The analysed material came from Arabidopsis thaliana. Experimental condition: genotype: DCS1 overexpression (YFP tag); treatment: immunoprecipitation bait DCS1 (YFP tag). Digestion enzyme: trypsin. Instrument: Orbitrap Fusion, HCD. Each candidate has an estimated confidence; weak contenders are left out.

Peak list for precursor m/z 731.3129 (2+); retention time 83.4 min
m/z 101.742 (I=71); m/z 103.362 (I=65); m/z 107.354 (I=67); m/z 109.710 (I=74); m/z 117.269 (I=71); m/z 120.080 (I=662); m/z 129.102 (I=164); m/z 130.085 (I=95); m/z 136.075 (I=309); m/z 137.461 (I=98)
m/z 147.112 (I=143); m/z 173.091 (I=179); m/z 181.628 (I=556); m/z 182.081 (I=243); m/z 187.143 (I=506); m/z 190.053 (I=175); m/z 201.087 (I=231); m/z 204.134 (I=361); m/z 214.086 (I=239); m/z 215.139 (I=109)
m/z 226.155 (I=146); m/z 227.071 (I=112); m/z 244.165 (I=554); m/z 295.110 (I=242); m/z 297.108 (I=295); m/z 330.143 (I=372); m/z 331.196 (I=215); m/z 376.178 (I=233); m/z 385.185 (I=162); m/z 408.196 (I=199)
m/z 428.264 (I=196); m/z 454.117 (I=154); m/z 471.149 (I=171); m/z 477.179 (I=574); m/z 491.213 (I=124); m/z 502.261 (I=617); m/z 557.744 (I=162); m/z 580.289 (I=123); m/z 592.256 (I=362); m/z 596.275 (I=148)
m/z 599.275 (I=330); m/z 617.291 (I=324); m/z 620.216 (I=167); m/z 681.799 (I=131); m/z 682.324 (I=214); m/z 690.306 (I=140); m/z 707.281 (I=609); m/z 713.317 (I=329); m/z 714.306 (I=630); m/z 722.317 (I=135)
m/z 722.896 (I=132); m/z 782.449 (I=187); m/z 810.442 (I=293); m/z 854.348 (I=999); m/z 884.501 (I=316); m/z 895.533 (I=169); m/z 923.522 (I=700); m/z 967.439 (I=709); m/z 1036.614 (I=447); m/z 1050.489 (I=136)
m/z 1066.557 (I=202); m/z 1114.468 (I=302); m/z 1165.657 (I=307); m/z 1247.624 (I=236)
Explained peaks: 120.08 -> imm. F | 129.10 -> y1-H2O | 130.09 -> y1-NH3 | 147.11 -> y1 | 173.09 -> a2 | 201.09 -> b2 | 204.13 -> y2 | 330.14 -> b3-H2O | 376.18 -> y4 | 408.20 -> int. FM(ox)L | 477.18 -> b4-H2O | 491.21 -> y5 | 557.74 -> y10^2+ | 592.26 -> y6 | 707.28 -> y7 | 722.32 -> p-H2O^2+ | 854.35 -> y8 | 967.44 -> y9 | 1114.47 -> y10
Matches:
  EAFM(ox)LFDTDGDGK (99%)
Modifications: oxidation on M4 | Mass error: -1.2 ppm | Share of listed intensity explained: 37% | Backbone bonds with an ion: 10 of 12 | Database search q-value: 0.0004 | Neutral mass: 1460.611 Da | Residues the ladder does not order: E1-A2, G10-D11